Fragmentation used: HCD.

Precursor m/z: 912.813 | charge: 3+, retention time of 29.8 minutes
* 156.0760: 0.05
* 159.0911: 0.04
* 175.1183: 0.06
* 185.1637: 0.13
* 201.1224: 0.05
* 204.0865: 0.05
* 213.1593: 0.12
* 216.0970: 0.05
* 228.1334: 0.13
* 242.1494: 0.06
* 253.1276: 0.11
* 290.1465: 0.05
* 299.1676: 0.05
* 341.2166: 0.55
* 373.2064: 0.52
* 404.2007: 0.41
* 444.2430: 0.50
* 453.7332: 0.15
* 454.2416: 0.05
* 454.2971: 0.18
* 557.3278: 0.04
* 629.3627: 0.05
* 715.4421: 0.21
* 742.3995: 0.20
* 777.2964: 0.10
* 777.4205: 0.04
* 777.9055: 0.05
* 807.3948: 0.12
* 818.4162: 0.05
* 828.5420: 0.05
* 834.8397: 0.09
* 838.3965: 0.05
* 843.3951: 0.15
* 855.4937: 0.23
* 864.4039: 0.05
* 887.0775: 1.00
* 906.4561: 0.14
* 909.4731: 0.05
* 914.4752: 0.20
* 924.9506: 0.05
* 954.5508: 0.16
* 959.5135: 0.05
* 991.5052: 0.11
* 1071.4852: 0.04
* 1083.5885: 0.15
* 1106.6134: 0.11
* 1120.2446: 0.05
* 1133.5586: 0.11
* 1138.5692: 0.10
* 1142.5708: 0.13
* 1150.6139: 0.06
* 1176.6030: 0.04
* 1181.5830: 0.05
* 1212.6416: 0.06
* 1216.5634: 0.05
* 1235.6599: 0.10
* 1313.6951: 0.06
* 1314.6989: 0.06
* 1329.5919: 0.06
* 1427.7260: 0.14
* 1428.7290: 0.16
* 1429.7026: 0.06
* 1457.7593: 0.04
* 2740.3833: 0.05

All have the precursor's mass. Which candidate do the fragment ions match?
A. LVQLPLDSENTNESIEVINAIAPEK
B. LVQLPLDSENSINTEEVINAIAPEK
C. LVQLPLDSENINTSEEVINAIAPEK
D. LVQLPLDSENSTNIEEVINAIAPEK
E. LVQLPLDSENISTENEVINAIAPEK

Answer: B
Ion types: b and y; matched: 10 for A, 13 for B, 11 for C, 11 for D and 11 for E.

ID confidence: very high
Fragment ions: 373.2064 y3, 444.2430 y4, 557.3278 y5, 742.3995 y7, 855.4937 y8, 954.5508 y9, 1083.5885 y10, 1212.6416 y11, 1313.6951 y12, 1427.7260 y13, 213.1593 b2, 341.2166 b3, 454.2971 b4, 1133.5586 y21-NH3²⁺, 185.1637 a2, 299.1676 internal INA, 1314.6989 y12 M+1, 1428.7290 y13 M+1